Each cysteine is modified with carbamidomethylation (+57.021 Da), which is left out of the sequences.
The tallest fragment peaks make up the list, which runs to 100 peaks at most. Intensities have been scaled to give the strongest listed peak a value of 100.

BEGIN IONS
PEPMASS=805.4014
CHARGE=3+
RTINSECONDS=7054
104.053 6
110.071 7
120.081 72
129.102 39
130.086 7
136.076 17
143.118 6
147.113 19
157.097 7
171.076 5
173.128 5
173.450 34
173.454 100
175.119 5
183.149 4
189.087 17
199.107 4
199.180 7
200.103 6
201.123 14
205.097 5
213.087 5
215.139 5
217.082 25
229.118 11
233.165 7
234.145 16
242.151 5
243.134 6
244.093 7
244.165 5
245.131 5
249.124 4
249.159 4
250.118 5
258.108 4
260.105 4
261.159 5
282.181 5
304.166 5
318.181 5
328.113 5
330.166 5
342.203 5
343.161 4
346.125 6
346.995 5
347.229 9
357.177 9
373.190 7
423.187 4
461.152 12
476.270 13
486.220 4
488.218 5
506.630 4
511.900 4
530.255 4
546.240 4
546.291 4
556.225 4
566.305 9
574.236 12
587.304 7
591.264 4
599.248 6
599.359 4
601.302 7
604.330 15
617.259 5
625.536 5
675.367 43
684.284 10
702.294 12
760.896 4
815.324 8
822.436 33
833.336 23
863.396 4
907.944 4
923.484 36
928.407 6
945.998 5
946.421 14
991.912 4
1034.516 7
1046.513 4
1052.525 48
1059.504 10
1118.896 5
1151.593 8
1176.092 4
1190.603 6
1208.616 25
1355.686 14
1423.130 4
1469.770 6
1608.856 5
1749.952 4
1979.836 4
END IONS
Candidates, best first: {"SEEDLQMLLFGVETFAQELSK": 0.99}
Mods: none
Chemical formula: C107H168N24O37S
Monoisotopic mass: 2413.1723 Da
Precursor mass error: +4.2 ppm
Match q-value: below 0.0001
From protein: Ribosomal protein L11 methyltransferase (prmA, A0AA86ANE5)
Protein positions: 42-62
Species: Sulfurospirillum multivorans
Order not shown by the fragments: S1-E2
Matched peaks: 147.113 [y1], 234.145 [y2], 347.229 [y3], 476.270 [y4], 604.330 [y5], 675.367 [y6], 822.436 [y7], 923.484 [y8], 1052.525 [y9], 1151.593 [y10], 1208.616 [y11], 1355.686 [y12], 217.082 [b2], 346.125 [b3], 461.152 [b4], 574.236 [b5], 702.294 [b6], 833.336 [b7], 946.421 [b8], 1059.504 [b9], 129.102 [y1-H2O], 130.086 [y1-NH3], 587.304 [y5-NH3], 1034.516 [y9-H2O], 1190.603 [y11-H2O], 328.113 [b3-H2O], 556.225 [b5-H2O], 684.284 [b6-H2O], 815.324 [b7-H2O], 928.407 [b8-H2O], 189.087 [a2], 546.240 [a5], 157.097 [internal GV], 173.128 [internal LS-CO], 200.103 [internal AQ], 201.123 [internal LS], 205.097 [internal FG], 215.139 [internal EL-CO], 229.118 [internal DL], 233.165 [internal LF-CO], 242.151 [internal LQ], 243.134 [internal EL], 245.131 [internal ML], 249.124 [internal TF], 258.108 [internal QE], 260.105 [internal QM], 261.159 [internal LF], 304.166 [internal FGV], 318.181 [internal LFG], 330.166 [internal VET], 357.177 [internal DLQ], 373.190 [internal LQM], 486.220 [internal EDLQ], 488.218 [internal DLQM], 104.053 [imm M], 120.081 [imm F]

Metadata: Organisms in this study: Sulfurospirillum multivorans and Sulfurospirillum cavolei NBRC 109482. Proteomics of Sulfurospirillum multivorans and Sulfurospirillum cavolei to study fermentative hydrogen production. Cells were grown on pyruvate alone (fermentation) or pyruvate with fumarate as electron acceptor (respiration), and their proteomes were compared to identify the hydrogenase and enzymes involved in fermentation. Experimental condition: material: cells; extract: crude extract, short SDS gel cleanup. Digest: trypsin. Fragmentation: HCD; instrument: Orbitrap Fusion.